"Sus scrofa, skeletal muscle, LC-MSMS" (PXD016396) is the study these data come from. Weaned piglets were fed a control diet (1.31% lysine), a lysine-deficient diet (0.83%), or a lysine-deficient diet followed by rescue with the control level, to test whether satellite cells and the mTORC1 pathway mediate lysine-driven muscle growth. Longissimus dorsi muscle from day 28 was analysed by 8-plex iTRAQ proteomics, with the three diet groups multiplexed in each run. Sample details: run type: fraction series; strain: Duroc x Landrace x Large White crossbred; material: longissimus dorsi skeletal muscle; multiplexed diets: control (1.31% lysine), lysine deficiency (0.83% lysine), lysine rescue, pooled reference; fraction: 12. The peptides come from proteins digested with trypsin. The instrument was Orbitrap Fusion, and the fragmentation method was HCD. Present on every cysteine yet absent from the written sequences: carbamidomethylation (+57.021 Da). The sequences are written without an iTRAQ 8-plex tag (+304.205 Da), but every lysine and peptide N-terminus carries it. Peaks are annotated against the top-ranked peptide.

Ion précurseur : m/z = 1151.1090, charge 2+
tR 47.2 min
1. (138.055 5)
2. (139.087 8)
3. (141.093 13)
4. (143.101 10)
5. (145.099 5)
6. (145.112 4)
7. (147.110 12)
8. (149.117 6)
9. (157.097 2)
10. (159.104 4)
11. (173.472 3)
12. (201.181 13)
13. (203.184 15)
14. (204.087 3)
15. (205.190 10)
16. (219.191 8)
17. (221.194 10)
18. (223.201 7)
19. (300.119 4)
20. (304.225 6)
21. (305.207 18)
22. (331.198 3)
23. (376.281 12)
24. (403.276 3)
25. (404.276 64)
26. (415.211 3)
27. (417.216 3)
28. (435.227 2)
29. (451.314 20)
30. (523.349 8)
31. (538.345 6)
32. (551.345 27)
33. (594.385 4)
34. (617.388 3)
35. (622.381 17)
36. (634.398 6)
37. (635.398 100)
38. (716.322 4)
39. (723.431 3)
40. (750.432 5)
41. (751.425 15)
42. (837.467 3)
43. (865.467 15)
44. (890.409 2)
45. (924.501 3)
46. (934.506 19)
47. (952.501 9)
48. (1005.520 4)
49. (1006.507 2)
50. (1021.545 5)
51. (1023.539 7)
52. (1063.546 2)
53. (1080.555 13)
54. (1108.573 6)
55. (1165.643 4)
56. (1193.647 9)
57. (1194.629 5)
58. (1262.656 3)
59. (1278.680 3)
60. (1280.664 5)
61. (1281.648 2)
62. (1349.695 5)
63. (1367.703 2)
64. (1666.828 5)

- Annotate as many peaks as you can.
  635.398 is y3, 404.276 is b1, 551.345 is b2, 451.314 is y1, 934.506 is y6, 622.381 is b3, 865.467 is b5, 751.425 is b4, 1080.555 is b8, 376.281 is a1, 952.501 is b6, 1193.647 is b9, 523.349 is a2, 1023.539 is b7, 538.345 is y2, 1108.573 is y8, 1349.695 is y11, 1021.545 is y7, 750.432 is y4, 1280.664 is b10, 1666.828 is b14, 1005.520 is b7-H2O, 594.385 is a3, 300.119 is PSD internal, 1165.643 is a9, 1262.656 is b10-H2O, 1278.680 is y10, 723.431 is a4, 617.388 is y3-H2O, 837.467 is y5, 924.501 is a6, 1367.703 is b11, 1006.507 is b7-NH3, 1063.546 is b8-NH3

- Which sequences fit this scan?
  VFAENSAGLSSPSDPSK
Conf.: 99%

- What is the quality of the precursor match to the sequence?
  theoretical_mz=1151.1128; error=-3.3 ppm.

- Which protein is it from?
  Titin (A0A480SN35), residues 22606 to 22622; it is shared, with other genes numbering 18.